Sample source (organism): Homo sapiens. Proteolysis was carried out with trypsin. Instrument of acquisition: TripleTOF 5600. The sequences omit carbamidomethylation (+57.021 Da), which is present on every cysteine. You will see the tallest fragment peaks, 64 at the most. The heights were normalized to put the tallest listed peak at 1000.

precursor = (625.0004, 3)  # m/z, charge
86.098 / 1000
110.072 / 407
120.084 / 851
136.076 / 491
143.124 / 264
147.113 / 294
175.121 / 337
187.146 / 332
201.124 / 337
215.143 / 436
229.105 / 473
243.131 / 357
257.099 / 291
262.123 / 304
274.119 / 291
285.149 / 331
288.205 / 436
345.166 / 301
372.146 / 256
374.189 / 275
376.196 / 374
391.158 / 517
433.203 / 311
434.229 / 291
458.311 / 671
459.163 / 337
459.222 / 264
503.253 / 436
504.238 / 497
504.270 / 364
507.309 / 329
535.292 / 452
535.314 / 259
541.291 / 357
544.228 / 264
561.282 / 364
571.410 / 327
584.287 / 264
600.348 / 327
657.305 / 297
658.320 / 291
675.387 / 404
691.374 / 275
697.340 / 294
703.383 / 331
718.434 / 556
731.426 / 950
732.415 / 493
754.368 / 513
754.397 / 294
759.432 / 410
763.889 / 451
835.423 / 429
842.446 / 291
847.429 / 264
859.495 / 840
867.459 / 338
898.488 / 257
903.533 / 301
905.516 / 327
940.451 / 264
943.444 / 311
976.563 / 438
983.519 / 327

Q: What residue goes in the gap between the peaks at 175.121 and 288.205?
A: The difference is 113.084, which corresponds to leucine or isoleucine (L/I), residue mass 113.084.

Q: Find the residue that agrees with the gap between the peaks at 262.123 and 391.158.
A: Gap of 129.035 observed, consistent with residue mass 129.043 for glutamate (E).

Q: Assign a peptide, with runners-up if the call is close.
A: FNEIVAPGSVQCLAVLR 90%

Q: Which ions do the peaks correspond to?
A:
y1	175.121
y2	288.205
y4	458.311
y6	731.426
y7	859.495
b2	262.123
b3	391.158
b4	504.238
y7-NH3	842.446
b7-NH3	754.368
L/I immonium	86.098
F immonium	120.084